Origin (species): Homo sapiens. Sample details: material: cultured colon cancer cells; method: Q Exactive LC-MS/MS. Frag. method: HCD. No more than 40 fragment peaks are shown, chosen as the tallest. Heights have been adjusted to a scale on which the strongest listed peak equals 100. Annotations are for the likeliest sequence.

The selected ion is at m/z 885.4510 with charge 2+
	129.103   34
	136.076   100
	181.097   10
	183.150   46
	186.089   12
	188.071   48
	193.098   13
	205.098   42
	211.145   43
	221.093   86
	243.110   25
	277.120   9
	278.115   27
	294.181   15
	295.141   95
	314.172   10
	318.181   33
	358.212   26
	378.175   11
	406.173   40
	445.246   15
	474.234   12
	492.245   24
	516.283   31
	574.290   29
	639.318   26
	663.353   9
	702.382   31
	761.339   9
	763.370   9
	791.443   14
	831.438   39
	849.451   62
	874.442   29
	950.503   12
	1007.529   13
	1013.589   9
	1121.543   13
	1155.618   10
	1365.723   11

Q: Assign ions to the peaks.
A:
y1: 205.098
y2: 318.181
y4: 516.283
y5: 663.353
y6: 791.443
y8: 1007.529
b2: 221.093
b3: 278.115
b4: 406.173
a2: 193.098
internal-GGQ: 243.110
internal-PLF: 358.212
internal-PLFS: 445.246
internal-FSEK: 492.245
internal-PLFSE: 574.290
internal-PLFSEK: 702.382
Imm-Y: 136.076

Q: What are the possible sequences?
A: YGGQPLFSEKFPTLW
Match confidence: confident, 99%
Other contenders: none close

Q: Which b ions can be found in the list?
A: b2, b3 and b4.

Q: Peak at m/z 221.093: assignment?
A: The peak at m/z 221.093 comes from b2, that is, the first 2 residues (YG), charge 1+.